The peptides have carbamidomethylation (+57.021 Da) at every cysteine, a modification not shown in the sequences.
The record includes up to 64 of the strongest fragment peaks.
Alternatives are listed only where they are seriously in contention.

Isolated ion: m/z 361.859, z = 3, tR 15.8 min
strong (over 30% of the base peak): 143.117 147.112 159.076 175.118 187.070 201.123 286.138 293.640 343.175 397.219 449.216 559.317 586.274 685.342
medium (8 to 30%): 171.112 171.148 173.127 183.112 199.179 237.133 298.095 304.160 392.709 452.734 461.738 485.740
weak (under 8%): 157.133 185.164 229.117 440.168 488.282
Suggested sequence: IDAVVHCAAK - secure, 99%
Calculated mass: 1082.5543 Da
Explained intensity: 70%
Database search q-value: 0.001
Measured neutral mass: 1082.555 Da
Stretches of unproven order: C7-A9
Fragment ions: 147.112 [y1], 449.216 [y4], 586.274 [y5], 293.640 [y5++], 685.342 [y6], 343.175 [y6++], 392.709 [y7++], 485.740 [y9++], 229.117 [b2], 201.123 [a2], 143.117 [internal AV-CO], 159.076 [internal DA-CO], 171.112 [internal AV], 187.070 [internal DA], 237.133 [internal VH], 286.138 [internal DAV], 298.095 [internal HC], 440.168 [internal HCAA]

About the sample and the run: Ancient dental calculus from individuals of the western Eurasian steppe, from the Eneolithic to the Late Bronze Age, was analysed by shotgun palaeoproteomics. The aim was to detect dietary milk proteins and their animal source, and to test whether dairying began at the start of the Early Bronze Age. Each run is one individual's calculus extract. The sample: organism: Homo sapiens; material: dental calculus (ancient). Protease: trypsin. The instrument used was Q Exactive HF.